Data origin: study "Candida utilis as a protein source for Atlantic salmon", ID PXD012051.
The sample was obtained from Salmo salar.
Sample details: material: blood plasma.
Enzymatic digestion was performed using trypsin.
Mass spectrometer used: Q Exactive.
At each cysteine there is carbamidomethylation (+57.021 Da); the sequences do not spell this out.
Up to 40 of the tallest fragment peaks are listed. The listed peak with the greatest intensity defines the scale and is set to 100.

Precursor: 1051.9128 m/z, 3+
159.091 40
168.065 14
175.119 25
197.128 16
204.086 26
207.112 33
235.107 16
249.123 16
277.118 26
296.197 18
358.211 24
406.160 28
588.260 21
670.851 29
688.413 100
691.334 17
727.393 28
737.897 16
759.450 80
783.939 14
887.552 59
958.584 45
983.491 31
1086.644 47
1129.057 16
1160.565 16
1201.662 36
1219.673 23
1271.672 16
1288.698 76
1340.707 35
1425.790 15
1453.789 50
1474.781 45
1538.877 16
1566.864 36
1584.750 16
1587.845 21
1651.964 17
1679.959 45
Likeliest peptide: SFSSFSALRPFLIILWSDQAKAPLFVGR
Reliability: 99%
Runners-up: none
Modifications: none
Calculated monoisotopic mass: 3152.7175 Da
Precursor error: -0.3 ppm
Explained intensity: 80%
Protein: Plasma protease C1 inhibitor isoform X1 (LOC106609962, A0ABM3F5N5)
Position in protein: 581-608
Organism: Salmo salar
Order taken from the database: S1-F2, S3-R9, P10-L12, P23-G27
Peak assignments:
159.091 40 immonium W
168.065 14 none
175.119 25 y1
197.128 16 none
204.086 26 none
207.112 33 a2
235.107 16 b2
249.123 16 none
277.118 26 none
296.197 18 none
358.211 24 PFL internal
406.160 28 none
588.260 21 none
670.851 29 b12++
688.413 100 y6
691.334 17 none
727.393 28 b13++
737.897 16 y13++
759.450 80 y7
783.939 14 b14++
887.552 59 y8
958.584 45 y9
983.491 31 b9
1086.644 47 y10
1129.057 16 none
1160.565 16 none
1201.662 36 y11
1219.673 23 none
1271.672 16 y12-NH3
1288.698 76 y12
1340.707 35 b12
1425.790 15 a13
1453.789 50 b13
1474.781 45 y13
1538.877 16 a14
1566.864 36 b14
1584.750 16 none
1587.845 21 y14
1651.964 17 a15
1679.959 45 b15